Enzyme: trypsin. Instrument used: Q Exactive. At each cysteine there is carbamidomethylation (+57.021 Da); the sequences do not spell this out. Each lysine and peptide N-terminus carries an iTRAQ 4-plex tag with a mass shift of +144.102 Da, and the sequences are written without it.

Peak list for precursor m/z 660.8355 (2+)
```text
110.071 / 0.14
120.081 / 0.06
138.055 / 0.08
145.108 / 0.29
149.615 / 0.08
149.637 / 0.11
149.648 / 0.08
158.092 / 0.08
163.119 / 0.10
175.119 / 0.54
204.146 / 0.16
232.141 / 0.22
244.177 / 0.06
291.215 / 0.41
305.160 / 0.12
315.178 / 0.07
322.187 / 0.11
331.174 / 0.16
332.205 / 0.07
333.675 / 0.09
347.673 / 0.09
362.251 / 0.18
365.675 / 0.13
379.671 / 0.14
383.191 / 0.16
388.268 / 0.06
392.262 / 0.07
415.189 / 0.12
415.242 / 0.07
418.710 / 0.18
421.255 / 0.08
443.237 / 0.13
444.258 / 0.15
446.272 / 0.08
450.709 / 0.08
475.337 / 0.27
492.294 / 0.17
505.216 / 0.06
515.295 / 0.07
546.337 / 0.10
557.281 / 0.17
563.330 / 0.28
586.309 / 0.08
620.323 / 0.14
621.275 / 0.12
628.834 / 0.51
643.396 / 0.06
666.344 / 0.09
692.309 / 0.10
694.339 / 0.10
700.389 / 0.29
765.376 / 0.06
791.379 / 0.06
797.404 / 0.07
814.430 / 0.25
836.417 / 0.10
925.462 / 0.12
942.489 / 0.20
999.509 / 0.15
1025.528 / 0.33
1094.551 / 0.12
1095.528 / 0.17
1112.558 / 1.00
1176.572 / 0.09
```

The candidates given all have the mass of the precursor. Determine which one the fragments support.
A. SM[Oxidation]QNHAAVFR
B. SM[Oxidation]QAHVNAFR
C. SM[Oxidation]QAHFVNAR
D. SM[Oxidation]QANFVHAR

A, peptide SM[Oxidation]QNHAAVFR. A count of matched b and y ions gives 13 for A, 5 for B, 4 for C and 6 for D.

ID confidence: 99%
Ions assigned: y1 (175.12) | p-CH4SO^2+ (628.83) | y9-CH4SO (1025.53) | y6 (700.39) | whole tag (145.11) | y5 (563.33) | y7 (814.43) | b1 (232.14) | y8 (942.49) | b4-CH4SO (557.28) | y4 (492.29) | a1 (204.15) | b5^2+ (379.67) | immonium H (110.07) | b3-CH4SO (443.24) | b6^2+ (415.19) | y2-NH3 (305.16) | b4 (621.28) | y8-NH3 (925.46) | y2 (322.19) | b7-CH4SO (836.42) | b5-CH4SO (694.34) | y1-NH3 (158.09) | y3 (421.26) | b7^2+ (450.71) | y7-NH3 (797.40) | b2-CH4SO (315.18) | immonium F (120.08) | b6-CH4SO (765.38)